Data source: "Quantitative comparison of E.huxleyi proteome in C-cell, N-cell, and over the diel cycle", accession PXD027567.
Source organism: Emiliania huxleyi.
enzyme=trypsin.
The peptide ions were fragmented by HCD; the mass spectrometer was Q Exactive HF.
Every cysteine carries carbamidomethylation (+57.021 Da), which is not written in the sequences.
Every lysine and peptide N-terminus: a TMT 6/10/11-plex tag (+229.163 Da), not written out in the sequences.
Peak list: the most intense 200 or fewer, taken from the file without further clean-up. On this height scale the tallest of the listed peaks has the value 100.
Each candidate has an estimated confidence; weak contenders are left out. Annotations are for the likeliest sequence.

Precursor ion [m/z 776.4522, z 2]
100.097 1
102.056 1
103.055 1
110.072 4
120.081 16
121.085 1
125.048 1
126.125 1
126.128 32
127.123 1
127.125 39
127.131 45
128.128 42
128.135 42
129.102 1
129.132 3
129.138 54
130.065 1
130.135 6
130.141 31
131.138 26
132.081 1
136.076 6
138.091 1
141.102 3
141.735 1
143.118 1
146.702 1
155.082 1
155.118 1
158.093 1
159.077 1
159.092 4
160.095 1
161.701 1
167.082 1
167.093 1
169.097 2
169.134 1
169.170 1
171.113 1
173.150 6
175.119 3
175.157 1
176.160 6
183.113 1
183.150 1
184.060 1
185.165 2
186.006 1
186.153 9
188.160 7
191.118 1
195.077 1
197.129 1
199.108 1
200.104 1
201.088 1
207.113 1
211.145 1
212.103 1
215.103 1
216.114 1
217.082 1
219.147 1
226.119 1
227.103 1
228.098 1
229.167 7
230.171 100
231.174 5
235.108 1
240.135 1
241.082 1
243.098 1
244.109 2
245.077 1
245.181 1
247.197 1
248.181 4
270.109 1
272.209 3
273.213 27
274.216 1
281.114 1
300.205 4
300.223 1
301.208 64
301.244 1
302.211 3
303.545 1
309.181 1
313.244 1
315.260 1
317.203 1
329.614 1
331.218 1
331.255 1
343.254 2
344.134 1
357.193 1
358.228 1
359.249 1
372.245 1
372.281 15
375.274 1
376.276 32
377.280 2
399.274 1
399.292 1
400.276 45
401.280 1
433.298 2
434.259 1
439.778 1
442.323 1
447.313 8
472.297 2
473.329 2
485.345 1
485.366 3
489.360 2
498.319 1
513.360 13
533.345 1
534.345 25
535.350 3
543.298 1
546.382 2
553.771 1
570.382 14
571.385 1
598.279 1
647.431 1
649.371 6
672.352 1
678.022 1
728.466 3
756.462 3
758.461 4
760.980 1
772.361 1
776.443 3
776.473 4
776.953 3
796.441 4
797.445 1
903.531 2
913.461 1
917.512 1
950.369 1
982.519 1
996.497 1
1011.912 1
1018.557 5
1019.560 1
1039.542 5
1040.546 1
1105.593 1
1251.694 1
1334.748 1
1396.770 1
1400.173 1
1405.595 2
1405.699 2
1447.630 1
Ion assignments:
- 376.276: y1
- 447.313: y2
- 534.345: y3
- 649.371: y4
- 796.441: y5
- 982.519: y6
- 1039.542: y7
- 1251.694: y9
- 301.208: b1
- 400.276: b2
- 513.360: b3
- 570.382: b4
- 756.462: b5
- 903.531: b6
- 1018.557: b7
- 1105.593: b8
- 359.249: y1-NH3
- 273.213: a1
- 372.281: a2
- 485.366: a3
- 728.466: a5
- 143.118: int. LG-CO
- 159.077: int. SA
- 171.113: int. LG
- 216.114: int. GW-CO
- 244.109: int. GW
- 357.193: int. LGW
- 120.081: immonium F
- 159.092: immonium W
- 230.171: intact tag
- 126.125: tag reporter
- 126.128: tag reporter
- 127.123: tag reporter
- 127.125: tag reporter
- 127.131: tag reporter
- 128.128: tag reporter
- 128.135: tag reporter
- 129.132: tag reporter
- 129.138: tag reporter
- 130.135: tag reporter
- 130.141: tag reporter
- 131.138: tag reporter
- 121.085: immonium F+i
- 160.095: immonium W+i
- 231.174: intact tag+i
- 274.216: a1+i
- 302.211: b1+i
- 377.280: y1+i
- 401.280: b2+i
- 535.350: y3+i
- 571.385: b4+i
- 797.445: y5+i
- 1019.560: b7+i
- 1040.546: y7+i
Plausible peptides:
  AVLGWFDSAK | near certain
Mods: only the fixed ones | Molecular formula: C68[13C]8H116N14[15N]2O18 | Precursor error: +2.3 ppm | Observed mass: 1550.890 Da